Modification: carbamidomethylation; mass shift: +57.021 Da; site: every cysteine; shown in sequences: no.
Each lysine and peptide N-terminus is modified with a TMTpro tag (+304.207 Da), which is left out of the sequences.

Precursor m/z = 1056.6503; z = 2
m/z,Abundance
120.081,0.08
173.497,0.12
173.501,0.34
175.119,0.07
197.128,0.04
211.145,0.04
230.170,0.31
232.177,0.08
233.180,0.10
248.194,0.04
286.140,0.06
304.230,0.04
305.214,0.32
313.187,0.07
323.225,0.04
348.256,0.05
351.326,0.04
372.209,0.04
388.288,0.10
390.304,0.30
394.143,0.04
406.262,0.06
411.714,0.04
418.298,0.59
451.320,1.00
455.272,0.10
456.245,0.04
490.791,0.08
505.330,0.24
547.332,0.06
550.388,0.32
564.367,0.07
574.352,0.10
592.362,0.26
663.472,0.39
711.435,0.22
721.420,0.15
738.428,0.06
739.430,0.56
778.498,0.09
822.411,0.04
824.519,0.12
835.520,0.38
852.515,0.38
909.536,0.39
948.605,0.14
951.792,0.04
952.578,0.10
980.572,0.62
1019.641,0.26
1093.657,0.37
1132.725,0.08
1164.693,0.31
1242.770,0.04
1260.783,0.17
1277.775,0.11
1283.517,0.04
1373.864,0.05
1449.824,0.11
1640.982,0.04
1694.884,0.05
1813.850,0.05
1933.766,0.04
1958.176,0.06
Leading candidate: LSSFIGAIAIGDLVK - 99%
Modifications: only the fixed ones; Explained intensity: 79%; Bond coverage: 14 of 14; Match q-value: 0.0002; Species: Rattus norvegicus
Interpreted peaks: y1 at 451.320; y2 at 550.388; y3 at 663.472; y4 at 778.498; y5 at 835.520; y6 at 948.605; y7 at 1019.641; y8 at 1132.725; y10 at 1260.783; y11 at 1373.864; b1 at 418.298; b2 at 505.330; b3 at 592.362; b4 at 739.430; b5 at 852.515; b6 at 909.536; b7 at 980.572; b8 at 1093.657; b9 at 1164.693; b10 at 1277.775; b12 at 1449.824; y10-H2O at 1242.770; b3-H2O at 574.352; b4-H2O at 721.420; a1 at 390.304; a3 at 564.367; a4 at 711.435; a5 at 824.519; a7 at 952.578; internal IGD at 286.140; internal GAIA at 313.187; F immonium at 120.081; tag ion at 305.214

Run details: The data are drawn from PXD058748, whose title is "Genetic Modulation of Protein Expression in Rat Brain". The sample originates from Rattus norvegicus. Conditions of this sample: material: whole brain. Proteolysis was carried out with trypsin. MS/MS on Orbitrap Fusion, fragmentation by HCD.